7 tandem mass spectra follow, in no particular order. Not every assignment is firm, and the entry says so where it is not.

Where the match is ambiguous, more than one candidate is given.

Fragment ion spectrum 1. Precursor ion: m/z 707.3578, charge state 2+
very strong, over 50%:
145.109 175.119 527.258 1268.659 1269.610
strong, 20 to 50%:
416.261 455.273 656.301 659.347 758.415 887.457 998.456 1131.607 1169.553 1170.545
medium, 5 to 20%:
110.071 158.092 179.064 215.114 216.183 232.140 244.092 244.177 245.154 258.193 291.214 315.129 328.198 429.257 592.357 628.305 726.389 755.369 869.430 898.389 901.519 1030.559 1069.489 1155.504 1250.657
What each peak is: tag ion (145.109), y1-NH3 (158.092), y1 (175.119), y2-NH3 (215.114), a1 (216.183), y2 (232.140), int. GGE (244.092), b1 (244.177), int. GGEA (315.129), y3-NH3 (328.198), y4 (416.261), b4 (527.258), a5 (628.305), b5 (656.301), y7 (659.347), b6 (755.369), y8 (758.415), y9 (887.457), b9 (998.456), b10 (1069.489), y12 (1170.545)
Putative peptide: [+144.1021]-VN[-17.0265]ADEVGGEALGR
Confidence in the match: about even, 50%

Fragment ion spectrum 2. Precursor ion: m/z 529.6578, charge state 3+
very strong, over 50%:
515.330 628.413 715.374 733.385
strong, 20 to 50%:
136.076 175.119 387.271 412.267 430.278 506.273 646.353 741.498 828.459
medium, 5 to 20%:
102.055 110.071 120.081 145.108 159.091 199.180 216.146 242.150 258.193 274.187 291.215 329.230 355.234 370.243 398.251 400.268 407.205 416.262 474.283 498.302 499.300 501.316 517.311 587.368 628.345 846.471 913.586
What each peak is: immonium E (102.055), tag ion (145.108), y1 (175.119), int. LQ (242.150), b1 (258.193), y2 (274.187), b2 (329.230), int. ILQ (355.234), y3-NH3 (370.243), y3 (387.271), b3-H2O (412.267), b3 (430.278), y4-NH3 (498.302), b4-H2O (499.300), y4 (515.330), b4 (517.311), b5-H2O (628.345), y5 (628.413), b5 (646.353), b6-H2O (715.374), b6 (733.385), y6 (741.498), b7-H2O (828.459), b7 (846.471)
Putative peptide: [+144.1021]-LATSESLILQLVR
Confidence in the match: almost certain, 99%

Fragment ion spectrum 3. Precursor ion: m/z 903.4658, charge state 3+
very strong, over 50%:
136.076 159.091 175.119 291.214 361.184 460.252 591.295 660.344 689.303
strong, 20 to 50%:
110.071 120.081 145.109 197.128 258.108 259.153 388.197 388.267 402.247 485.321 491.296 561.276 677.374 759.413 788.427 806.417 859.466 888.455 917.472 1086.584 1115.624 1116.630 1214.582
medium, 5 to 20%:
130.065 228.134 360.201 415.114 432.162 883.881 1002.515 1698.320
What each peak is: immonium Y (136.076), tag ion (145.109), y1 (175.119), b4 (561.276), b5 (660.344), b6 (759.413), y7 (788.427), y8 (859.466), b7 (888.455), y10 (1086.584), b10-H2O (1214.582)
Putative peptide: [+144.1021]-SNSQVVEEQSYLLNIAEVQAVSR with an M+1 precursor
Confidence in the match: about even, 50%
Not ruled out: [+144.1021]-SNSQVVEEQ[+0.9840]SYLLNIAEVQAVSR (less likely, 30%); [+144.1021]-SNSQVVEEQSYLLN[+0.9840]IAEVQAVSR (less likely, 10%)

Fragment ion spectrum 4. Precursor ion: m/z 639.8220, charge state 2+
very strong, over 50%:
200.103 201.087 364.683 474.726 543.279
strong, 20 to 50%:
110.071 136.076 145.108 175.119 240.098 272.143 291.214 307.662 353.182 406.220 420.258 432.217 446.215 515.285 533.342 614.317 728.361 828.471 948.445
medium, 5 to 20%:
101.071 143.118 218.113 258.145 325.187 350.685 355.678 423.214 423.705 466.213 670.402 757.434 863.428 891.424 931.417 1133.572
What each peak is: immonium Q (101.071), immonium H (110.071), immonium Y (136.076), tag ion (145.108), y2-H2O (200.103), y2-NH3 (201.087), y2 (218.113), b5-H2O^2 (355.678), b5^2 (364.683), b2 (406.220), b6^2 (446.215), b7-NH3^2 (466.213), b7^2 (474.726), a3 (515.285), b3 (543.279), b4 (614.317), b5 (728.361), a6 (863.428), b6 (891.424), b7-NH3 (931.417), b7 (948.445)
Putative peptide: [+144.1021]-FNHANYGLQA
Confidence in the match: almost certain, 99%

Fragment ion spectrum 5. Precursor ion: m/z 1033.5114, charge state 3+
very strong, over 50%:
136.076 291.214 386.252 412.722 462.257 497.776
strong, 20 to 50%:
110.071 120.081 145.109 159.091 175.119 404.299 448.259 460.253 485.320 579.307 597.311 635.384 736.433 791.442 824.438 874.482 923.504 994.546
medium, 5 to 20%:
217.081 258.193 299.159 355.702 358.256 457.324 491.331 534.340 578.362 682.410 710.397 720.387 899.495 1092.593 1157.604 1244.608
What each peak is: immonium H (110.071), immonium F (120.081), immonium Y (136.076), tag ion (145.109), int. TD (217.081), y1 (291.214), b4^2 (299.159), b5^2 (355.702), y2 (404.299), b6^2 (412.722), b3 (460.253), b7^2 (462.257), y3 (491.331), b8^2 (497.776), y4 (578.362), b9^2 (579.307), b4 (597.311), y5 (635.384), b5 (710.397), y6 (736.433), b6 (824.438), y7 (899.495), b7 (923.504), b8 (994.546), b9 (1157.604), y10 (1244.608)
Putative peptide: [+144.1021]-VTDHLNVAYYVADTFSEEYTGSSLK[+144.1021] with an M+1 precursor
Confidence in the match: almost certain, 99%

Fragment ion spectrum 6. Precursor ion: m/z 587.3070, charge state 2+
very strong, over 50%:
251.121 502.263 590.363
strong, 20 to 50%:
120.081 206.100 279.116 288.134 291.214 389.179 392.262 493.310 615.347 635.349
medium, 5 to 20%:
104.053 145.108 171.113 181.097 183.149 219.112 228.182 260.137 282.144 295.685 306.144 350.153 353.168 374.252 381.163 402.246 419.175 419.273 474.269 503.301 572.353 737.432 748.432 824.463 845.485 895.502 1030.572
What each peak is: immonium M (104.053), immonium F (120.081), tag ion (145.108), int. FA (219.112), a2 (251.121), b2 (279.116), int. FAS-H2O (288.134), y1 (291.214), y4^2 (295.685), int. FAS (306.144), b3 (350.153), y2-H2O (374.252), y2 (392.262), b4-H2O (419.175), y3 (493.310), y4-H2O (572.353), y4 (590.363), y5 (737.432), y6 (824.463), y7 (895.502)
Putative peptide: MFASFPTTK[+144.1021]
Confidence in the match: almost certain, 99%

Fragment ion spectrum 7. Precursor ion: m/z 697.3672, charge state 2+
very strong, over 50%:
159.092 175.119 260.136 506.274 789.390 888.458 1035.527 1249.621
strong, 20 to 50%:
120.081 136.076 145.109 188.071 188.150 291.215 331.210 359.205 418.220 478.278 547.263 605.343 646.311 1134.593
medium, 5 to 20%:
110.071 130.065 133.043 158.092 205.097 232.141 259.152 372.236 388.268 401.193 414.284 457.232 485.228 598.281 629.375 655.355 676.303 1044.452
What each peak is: immonium F (120.081), tag ion (145.109), y1-NH3 (158.092), immonium W (159.092), y1 (175.119), y2 (232.141), b1 (260.136), a2 (331.210), b2 (359.205), y3-NH3 (401.193), y3 (418.220), a3 (478.278), b3 (506.274), y4 (547.263), b4 (605.343), y5 (676.303), y6 (789.390), y7 (888.458), y8 (1035.527), y9 (1134.593)
Putative peptide: [+144.1021]-DVFVIEEWGR
Confidence in the match: almost certain, 99%

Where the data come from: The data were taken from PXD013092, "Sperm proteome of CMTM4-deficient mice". The specimen is from Mus musculus. Recorded for this sample: material: sperm; itraq mix: Cmtm4 knockout and wild type. Digestion: trypsin. Run on Q Exactive.